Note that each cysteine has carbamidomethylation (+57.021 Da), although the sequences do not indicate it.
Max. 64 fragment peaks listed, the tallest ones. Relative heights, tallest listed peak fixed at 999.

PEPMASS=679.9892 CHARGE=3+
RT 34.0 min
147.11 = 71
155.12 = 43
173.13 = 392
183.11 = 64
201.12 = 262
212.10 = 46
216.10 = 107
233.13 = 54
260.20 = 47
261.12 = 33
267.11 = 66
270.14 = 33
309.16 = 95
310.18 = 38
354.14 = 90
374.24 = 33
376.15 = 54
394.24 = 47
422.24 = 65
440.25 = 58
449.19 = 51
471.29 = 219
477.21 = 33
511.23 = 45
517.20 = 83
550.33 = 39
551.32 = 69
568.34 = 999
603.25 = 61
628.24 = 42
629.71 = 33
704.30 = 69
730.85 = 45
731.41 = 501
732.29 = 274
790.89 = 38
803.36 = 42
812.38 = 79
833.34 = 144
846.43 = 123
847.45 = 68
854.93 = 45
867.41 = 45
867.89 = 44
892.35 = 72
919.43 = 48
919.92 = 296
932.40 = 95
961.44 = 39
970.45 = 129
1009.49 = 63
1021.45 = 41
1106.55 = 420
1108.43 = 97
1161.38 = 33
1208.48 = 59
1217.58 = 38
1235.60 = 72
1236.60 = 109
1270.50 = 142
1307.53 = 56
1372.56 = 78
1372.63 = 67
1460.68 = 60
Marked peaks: 147.11 y1+ +K, 260.20 y2+ +I, 374.24 y3+ +N, 471.29 y4+ +P, 568.34 y5+ +P, 731.41 y6+ +Y, 846.43 y7+ +D, 1009.49 y8+ +Y, 1106.55 y9+ +P, 1235.60 y10+ +E, 919.43 y15++, 201.12 b2+ +VT, 803.36 b7+, 932.40 b8+ +E, 551.32 y5-NH3+, 1217.58 y10-H2O+, 961.44 y16-NH3++, 183.11 b2-H2O+, 270.14 b3-H2O+, 173.13 a2+, 212.10 int. PN, 216.10 int. SQ, 233.13 int. PY-CO, 261.12 int. PY, 267.11 int. HE, 309.16 int. PPN, 354.14 int. SHE, 376.15 int. PYD, 422.24 int. PPNI, 1236.60 y10+ isotope
Candidate sequences:
* VTSQYSHEPYDYPPNIK	very high, 99%
Molecular formula: C93H132N22O30 | Precursor error: -1.1 ppm | Explained intensity: 63% | Species: Sordaria macrospora | Observed mass: 2036.946 Da | Specificity: one end was not made by the enzyme | Order not fixed by the main ion series: V1-T2, S3-H7

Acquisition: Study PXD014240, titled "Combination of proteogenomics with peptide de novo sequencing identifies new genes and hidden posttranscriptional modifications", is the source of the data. Organism: Sordaria macrospora. Sample conditions: strain: R19027 (wild type); genotype: wild type; genome: PRJNA391581; material: mycelium; time: 7 days; medium: BMM liquid medium; method: trypsin digestion, pH 8. Digestion of the proteins employed trypsin.